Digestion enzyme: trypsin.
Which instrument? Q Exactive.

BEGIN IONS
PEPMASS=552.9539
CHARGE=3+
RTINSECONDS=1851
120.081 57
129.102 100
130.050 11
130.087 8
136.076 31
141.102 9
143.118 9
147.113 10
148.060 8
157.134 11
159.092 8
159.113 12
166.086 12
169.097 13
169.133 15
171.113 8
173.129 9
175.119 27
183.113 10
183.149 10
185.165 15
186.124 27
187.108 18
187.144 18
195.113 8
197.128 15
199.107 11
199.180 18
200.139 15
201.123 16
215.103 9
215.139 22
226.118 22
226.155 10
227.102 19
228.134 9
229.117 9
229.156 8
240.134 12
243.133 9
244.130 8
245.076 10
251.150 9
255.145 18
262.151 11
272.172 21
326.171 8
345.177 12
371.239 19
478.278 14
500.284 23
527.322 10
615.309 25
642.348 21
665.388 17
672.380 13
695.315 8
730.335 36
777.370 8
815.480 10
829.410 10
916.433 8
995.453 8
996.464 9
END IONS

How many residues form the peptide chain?
The peptide has 15 residues.

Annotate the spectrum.
- 175.119: y1 +R
- 272.172: y2 +P
- 371.239: y3 +V
- 186.124: y3(2+)
- 500.284: y4 +E
- 615.309: y5 +D
- 730.335: y6 +D
- 829.410: y7 +V
- 916.433: y8 +S
- 527.322: b5
- 642.348: b6 +D
- 255.145: y2-NH3
- 240.134: b2-H2O
- 326.171: internal EVP

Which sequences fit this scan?
KELGVDVSVDDEVPR, 99%

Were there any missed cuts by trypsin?
Yes: after K1 (1 in all).